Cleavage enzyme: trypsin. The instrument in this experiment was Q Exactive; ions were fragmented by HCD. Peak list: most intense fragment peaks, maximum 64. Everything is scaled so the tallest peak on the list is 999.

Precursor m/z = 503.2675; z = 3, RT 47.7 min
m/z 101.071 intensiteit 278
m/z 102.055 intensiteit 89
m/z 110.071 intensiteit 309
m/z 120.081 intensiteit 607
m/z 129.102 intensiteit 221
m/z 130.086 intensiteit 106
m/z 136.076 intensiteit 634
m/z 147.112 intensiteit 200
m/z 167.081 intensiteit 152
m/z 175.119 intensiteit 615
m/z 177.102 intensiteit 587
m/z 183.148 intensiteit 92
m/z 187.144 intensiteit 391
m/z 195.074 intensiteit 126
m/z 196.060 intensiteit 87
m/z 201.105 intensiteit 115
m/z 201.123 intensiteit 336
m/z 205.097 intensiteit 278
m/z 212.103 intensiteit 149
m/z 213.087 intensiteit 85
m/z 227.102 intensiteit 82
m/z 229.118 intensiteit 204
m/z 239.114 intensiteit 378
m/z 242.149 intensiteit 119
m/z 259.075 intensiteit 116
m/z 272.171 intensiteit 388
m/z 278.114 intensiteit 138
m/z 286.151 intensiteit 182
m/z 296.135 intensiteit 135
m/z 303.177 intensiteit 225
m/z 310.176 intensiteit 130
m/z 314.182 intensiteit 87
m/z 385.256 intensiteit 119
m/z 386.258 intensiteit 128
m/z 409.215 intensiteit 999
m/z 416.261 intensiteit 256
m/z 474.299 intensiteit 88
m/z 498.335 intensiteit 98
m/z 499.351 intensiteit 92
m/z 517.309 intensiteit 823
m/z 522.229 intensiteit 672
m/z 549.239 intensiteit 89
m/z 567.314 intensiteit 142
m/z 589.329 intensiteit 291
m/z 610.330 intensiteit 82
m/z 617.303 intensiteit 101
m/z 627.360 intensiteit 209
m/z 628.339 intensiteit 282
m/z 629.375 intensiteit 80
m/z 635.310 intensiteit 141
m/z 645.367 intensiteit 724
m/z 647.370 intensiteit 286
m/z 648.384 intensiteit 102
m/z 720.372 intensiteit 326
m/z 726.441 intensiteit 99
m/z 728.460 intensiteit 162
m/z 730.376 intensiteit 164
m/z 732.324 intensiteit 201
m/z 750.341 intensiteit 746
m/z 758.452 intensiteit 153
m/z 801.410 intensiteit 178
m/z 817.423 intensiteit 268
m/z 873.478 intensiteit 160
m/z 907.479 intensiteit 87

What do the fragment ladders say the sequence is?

Charge 3+ and m/z 503.2675 put the neutral mass of the precursor at 1506.781 Da.

The y ions, taken from the C-terminus, build up from water plus a proton (19.018):
y1 175.119: +156.101 = R
y2 303.177: +128.058 = Q
y3 416.261: +113.084 = L/I
y4 517.309: +101.048 = T
y5 645.367: +128.058 = Q
y6 758.452: +113.085 = L/I
y7 873.478: +115.026 = D
What is left from the last y ion to MH+: 634.31 = an unread stretch

b series, read from the N-terminus, beginning at a proton (1.007):
b2 239.114: +238.107 = a gap that may be H + T (this step gives no order)
b3 296.135: +57.021 = G
b5 522.229: +226.094 = a gap that may be E + P (this step gives no order)
b6 635.310: +113.081 = L/I
b7 750.341: +115.031 = D

The steps fix <gap 238.107>G<gap 226.094>LDLQTLQR, where a mass stands for residues that they leave open. Mass does not tell L from I, so L stands for either.

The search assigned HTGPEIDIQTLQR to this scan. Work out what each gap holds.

The gap of 238.107 is HT, calculated 238.107.
The gap of 226.094 is PE, calculated 226.095.
The peptide's calculated mass is 1506.779 Da.

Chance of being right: 99%
Peak identities:
| m/z | ion |
|---|---|
| 175.12 | y1 +R |
| 303.18 | y2 +Q |
| 416.26 | y3 +L |
| 517.31 | y4 +T |
| 645.37 | y5 +Q |
| 758.45 | y6 +I |
| 873.48 | y7 +D |
| 239.11 | b2 +HT |
| 296.14 | b3 +G |
| 522.23 | b5 +PE |
| 635.31 | b6 +I |
| 750.34 | b7 +D |
| 286.15 | y2-NH3 |
| 627.36 | y5-H2O |
| 628.34 | y5-NH3 |
| 314.18 | y5-H2O 2+ |
| 617.30 | b6-H2O |
| 732.32 | b7-H2O |
| 201.12 | int ID-CO |
| 227.10 | int PE |
| 229.12 | int ID |
| 242.15 | int IQ |
| 101.07 | immonium Q |
| 102.06 | immonium E |
| 110.07 | immonium H |